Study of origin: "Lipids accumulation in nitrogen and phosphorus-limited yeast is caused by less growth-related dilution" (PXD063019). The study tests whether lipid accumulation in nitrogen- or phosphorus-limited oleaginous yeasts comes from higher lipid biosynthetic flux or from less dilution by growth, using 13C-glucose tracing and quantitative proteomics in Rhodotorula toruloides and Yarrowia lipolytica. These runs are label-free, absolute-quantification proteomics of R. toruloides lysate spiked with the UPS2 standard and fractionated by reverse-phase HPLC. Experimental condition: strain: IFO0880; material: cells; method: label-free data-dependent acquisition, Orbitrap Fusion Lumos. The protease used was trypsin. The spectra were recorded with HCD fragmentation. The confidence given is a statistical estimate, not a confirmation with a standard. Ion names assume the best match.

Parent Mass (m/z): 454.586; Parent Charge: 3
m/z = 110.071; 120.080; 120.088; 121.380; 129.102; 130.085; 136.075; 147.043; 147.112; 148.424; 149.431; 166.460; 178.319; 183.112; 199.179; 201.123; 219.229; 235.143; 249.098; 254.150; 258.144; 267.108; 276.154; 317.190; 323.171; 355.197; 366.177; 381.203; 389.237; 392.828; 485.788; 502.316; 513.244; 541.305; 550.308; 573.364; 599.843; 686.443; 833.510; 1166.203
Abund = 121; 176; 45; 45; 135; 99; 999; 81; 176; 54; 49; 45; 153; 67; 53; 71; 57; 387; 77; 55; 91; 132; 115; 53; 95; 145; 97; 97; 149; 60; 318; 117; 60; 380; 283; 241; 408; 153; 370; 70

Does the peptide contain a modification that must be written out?
No.

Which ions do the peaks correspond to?
- imm Y, 136.075
- y10^2, 599.843
- a2, 235.143
- y9-H2O^2, 541.305
- y7, 833.510
- y8^2, 485.788
- y9^2, 550.308
- y5, 573.364
- y1, 147.112
- imm F, 120.080
- y6, 686.443
- y3, 389.237
- y1-H2O, 129.102
- internal-EH, 267.108
- imm H, 110.071
- y4, 502.316
- y2, 276.154
- y1-NH3, 130.085
- internal-VEH, 366.177
- y2-H2O, 258.144
- internal-EH-H2O, 249.098
- internal-VEHF, 513.244

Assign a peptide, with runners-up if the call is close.
YVEHFLALLEK - almost certain, 99%

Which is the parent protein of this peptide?
Acyl-CoA-binding protein, ACBP (Rt10032_c20g6348, A0A511KPQ2, Rhodotorula toruloides), residues 81 to 91 (shared; other genes: 1).

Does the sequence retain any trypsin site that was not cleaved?
Missed sites: 0.

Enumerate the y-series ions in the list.
y1, y2, y3, y4, y5, y6, y7, y8, y9 and y10.

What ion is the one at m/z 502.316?
mz=502.316; ion=y4; description=the last 4 residues (LLEK), charge 1+